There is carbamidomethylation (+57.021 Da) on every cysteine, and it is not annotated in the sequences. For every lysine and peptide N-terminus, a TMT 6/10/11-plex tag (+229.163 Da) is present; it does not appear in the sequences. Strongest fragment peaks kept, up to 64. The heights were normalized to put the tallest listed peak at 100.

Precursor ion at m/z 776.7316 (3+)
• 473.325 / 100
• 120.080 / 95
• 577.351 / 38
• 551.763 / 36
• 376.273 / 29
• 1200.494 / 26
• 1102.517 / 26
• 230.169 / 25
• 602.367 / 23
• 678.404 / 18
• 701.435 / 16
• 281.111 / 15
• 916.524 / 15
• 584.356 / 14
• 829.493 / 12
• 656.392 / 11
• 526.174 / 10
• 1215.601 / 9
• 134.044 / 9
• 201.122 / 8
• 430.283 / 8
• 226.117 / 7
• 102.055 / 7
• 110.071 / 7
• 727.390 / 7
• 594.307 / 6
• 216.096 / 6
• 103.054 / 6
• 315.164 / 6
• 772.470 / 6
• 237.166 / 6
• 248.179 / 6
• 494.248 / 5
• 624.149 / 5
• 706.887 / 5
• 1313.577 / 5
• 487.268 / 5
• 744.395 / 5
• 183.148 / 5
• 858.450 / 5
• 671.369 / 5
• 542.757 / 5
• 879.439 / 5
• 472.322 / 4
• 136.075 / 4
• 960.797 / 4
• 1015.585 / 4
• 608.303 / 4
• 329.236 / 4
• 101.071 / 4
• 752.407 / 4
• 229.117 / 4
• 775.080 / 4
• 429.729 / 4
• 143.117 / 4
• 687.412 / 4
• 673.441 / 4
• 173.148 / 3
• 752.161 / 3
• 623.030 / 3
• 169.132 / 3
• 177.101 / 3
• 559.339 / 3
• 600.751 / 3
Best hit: VTFPS(+79.97)DEDIVSGAVEPK 99%
Formula: C95[13C]8H165N20[15N]2O36P
Monoisotopic mass: 2327.1704 Da
Precursor mass error: +1.1 ppm
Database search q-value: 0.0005
Species: Danio rerio
Stretches of unproven order: P4-S5, D6-D8
Fragment ions:
376.273	y1 +K
473.325	y2 +P
237.166	y2(2+)
602.367	y3 +E
701.435	y4 +V
772.470	y5 +A
829.493	y6 +G
916.524	y7 +S
1015.585	y8 +V
744.395	y12(2+)
329.236	b1 +V
430.283	b2 +T
577.351	b3 +F
1200.494	b8
1313.577	b9 +I
584.356	y3-18
559.339	b3-18
656.392	b4-18
858.450	b6-98
1102.517	b8-98
1215.601	b9-98
201.122	DI-28 internal
216.096	SGA internal
229.117	DI internal
315.164	VSGA internal
624.149	PS(+79.97)DED internal
102.055	immonium E
120.080	immonium F
230.169	tag ion

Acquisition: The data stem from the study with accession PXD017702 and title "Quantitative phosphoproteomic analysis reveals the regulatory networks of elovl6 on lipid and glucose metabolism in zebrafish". The specimen is from Danio rerio. Digestion protease: trypsin. Instrument: Q Exactive Plus, HCD.